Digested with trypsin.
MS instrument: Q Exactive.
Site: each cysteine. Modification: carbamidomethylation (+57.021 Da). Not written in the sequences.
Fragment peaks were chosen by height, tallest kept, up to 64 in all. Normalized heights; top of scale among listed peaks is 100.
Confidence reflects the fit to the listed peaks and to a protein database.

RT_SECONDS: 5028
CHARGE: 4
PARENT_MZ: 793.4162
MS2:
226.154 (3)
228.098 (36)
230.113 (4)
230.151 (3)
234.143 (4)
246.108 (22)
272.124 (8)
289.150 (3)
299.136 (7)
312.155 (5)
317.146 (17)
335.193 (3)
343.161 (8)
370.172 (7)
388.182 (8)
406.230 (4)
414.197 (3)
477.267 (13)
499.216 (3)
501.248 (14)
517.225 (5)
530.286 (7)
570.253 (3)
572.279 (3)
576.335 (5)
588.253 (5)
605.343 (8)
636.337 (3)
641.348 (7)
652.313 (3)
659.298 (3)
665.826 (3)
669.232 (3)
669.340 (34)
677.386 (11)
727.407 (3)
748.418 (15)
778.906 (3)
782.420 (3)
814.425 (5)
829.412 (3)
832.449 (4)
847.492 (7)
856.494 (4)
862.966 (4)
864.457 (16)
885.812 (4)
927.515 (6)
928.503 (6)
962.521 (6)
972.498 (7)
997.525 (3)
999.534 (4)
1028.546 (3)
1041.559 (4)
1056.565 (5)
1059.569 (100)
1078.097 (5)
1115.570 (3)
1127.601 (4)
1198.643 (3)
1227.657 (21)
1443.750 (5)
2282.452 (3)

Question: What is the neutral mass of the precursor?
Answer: From (m/z − 1.00728) × 4 we get 3169.636 Da.

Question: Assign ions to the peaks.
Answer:
y2: 234.143
y3: 335.193
y4: 406.230
y5: 477.267
y6: 576.335
y7: 677.386
y8: 748.418
y9: 847.492
y10: 962.521
y11: 1059.569
y11(2+): 530.286
y13: 1227.657
y17(2+): 864.457
y20(2+): 1028.546
y27(3+): 928.503
y30(3+): 999.534
b3: 246.108
b4: 317.146
b5: 388.182
b6: 517.225
b7: 588.253
b8: 659.298
b12: 1115.570
b14(2+): 665.826
b15: 1443.750
b19(2+): 972.498
y11-18: 1041.559
y17-64(2+): 832.449
b3-18: 228.098
b4-18: 299.136
b5-18: 370.172
b6-18: 499.216
b7-18: 570.253
a4: 289.150
int. PK: 226.154
int. QT: 230.113
int. TK: 230.151
int. AAE: 272.124
int. PDV: 312.155
int. AAAE: 343.161
int. PKQM[Oxidation]: 501.248
int. PKQM[Oxidation]PA: 669.340

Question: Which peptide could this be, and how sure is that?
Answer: SSAAAEAAQTKVQSIPKQM[Oxidation]PAPDVATVAATSK
Confidence in the match: near certain, 99%

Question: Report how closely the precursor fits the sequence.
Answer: Error +2.1 ppm vs. calculated m/z 793.4145.

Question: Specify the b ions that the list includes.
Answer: b3, b4, b5, b6, b7, b8, b12, b14, b15 and b19.